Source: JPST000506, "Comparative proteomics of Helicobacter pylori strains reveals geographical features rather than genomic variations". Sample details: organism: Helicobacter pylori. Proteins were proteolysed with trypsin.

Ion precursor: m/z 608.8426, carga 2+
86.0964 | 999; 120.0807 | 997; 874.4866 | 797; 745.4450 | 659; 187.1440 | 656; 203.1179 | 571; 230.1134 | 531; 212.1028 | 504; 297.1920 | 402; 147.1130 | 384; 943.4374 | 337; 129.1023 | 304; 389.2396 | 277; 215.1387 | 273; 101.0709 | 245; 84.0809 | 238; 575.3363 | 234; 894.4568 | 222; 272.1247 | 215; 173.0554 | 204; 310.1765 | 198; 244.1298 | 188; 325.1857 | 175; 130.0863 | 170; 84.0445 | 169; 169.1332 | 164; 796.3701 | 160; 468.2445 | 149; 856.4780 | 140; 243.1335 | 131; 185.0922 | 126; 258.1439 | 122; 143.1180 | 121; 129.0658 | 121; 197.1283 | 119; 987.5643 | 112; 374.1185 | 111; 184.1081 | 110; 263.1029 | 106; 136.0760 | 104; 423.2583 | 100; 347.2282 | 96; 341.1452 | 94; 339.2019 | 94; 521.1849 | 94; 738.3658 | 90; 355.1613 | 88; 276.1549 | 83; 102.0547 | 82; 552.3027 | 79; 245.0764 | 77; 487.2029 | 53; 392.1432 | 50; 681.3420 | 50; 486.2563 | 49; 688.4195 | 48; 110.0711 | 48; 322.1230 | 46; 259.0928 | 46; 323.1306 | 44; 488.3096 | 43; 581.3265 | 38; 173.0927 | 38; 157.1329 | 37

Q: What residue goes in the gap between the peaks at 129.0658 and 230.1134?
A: The difference is 101.0476, which corresponds to threonine (T), residue mass 101.0477.

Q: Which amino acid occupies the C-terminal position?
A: Lysine (K).

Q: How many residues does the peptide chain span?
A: Length: 12 residues.

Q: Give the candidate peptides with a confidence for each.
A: GATIEGLSVLEK
How sure: very high

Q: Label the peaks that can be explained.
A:
imm(L/I) 86.10
y8 874.49
y7 745.45
TI-28 internal 187.14
b3 230.11
b3-18 212.10
y1 147.11
y1-18 129.10
y3 389.24
TI internal 215.14
a2 101.07
imm(K-17) 84.08
y5 575.34
b4-18 325.19
y1-17 130.09
imm(E-18) 84.04
y8-18 856.48
IE internal 243.13
y2-18 258.14
b2 129.07
TI-18 internal 197.13
y9 987.56
y2 276.15
imm(E) 102.05
y6 688.42
y4 488.31
AT internal 173.09
Looks chimeric with: DGVFDEELYK [z=2] - b2 173.06, b3 272.12, y2 310.18, y3 423.26, y4 552.30, y5 681.34, y6 796.37, y7 943.44